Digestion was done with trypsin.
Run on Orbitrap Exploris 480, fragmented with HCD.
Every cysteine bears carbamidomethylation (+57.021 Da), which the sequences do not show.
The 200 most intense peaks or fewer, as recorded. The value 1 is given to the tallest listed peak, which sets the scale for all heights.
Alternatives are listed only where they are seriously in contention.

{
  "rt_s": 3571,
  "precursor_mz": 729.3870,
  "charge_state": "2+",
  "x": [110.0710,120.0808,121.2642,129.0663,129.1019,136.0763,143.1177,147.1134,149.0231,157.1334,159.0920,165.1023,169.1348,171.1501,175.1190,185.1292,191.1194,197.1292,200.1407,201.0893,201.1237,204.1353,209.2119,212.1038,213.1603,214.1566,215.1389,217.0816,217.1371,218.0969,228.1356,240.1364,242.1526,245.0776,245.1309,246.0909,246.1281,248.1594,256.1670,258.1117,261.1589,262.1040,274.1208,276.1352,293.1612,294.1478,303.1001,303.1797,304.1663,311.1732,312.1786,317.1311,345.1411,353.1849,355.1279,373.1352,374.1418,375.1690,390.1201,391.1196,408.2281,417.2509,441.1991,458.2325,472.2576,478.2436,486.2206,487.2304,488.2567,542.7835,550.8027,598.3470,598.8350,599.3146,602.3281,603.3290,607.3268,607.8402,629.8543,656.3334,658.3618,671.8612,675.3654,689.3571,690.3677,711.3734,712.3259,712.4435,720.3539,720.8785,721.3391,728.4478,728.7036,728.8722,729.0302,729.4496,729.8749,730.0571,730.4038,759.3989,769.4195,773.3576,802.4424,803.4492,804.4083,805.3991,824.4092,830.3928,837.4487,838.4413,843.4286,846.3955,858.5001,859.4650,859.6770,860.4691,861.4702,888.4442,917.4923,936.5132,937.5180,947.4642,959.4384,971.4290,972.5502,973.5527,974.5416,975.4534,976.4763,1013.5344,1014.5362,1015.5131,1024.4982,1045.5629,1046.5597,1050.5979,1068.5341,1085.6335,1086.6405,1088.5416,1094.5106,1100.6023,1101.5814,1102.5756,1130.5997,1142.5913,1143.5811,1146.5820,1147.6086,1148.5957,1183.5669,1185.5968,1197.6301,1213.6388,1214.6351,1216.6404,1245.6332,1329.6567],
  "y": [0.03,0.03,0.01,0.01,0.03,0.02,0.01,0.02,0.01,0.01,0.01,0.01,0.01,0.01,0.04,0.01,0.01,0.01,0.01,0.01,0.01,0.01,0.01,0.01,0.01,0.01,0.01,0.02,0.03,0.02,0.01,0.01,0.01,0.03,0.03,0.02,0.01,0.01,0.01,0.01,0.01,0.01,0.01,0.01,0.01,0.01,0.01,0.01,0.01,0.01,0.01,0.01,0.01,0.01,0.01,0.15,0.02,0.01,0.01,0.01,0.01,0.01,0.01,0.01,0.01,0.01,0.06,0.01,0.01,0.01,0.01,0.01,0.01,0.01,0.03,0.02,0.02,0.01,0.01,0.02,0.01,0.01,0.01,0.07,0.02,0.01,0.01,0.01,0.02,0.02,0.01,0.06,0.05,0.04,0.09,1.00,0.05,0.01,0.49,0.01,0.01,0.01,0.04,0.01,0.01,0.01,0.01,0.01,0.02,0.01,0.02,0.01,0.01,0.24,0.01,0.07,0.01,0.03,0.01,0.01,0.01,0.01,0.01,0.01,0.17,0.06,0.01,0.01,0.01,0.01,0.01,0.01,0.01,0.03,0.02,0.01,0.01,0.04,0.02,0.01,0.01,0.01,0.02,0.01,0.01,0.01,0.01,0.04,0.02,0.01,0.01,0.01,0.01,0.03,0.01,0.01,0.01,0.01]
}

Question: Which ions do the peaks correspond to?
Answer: 175.1190 = y1 | 304.1663 = y2 | 417.2509 = y3 | 602.3281 = y5 | 689.3571 = y6 | 802.4424 = y7 | 859.4650 = y8 | 972.5502 = y9 | 1085.6335 = y10 | 245.0776 = b2 | 373.1352 = b3 | 486.2206 = b4 | 656.3334 = b6 | 769.4195 = b7 | 598.3470 = y11-H2O 2+ | 598.8350 = y11-NH3 2+ | 355.1279 = b3-H2O | 838.4413 = b8-H2O | 1024.4982 = b10-NH3 | 217.0816 = a2 | 345.1411 = a3 | 720.8785 = parent-NH3 2+ | 201.1237 = int LS | 214.1566 = int QI-CO | 242.1526 = int QI | 374.1418 = b3 isotope | 603.3290 = y5 isotope | 803.4492 = y7 isotope | 860.4691 = y8 isotope | 861.4702 = y8 2nd isotope | 973.5527 = y9 isotope | 1086.6405 = y10 isotope

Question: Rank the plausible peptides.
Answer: DEQILGLSGQLER (prob. 99%)

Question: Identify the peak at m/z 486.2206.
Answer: m/z 486.2206 is labelled b4, which refers to the first 4 residues (DEQI), charge 1+.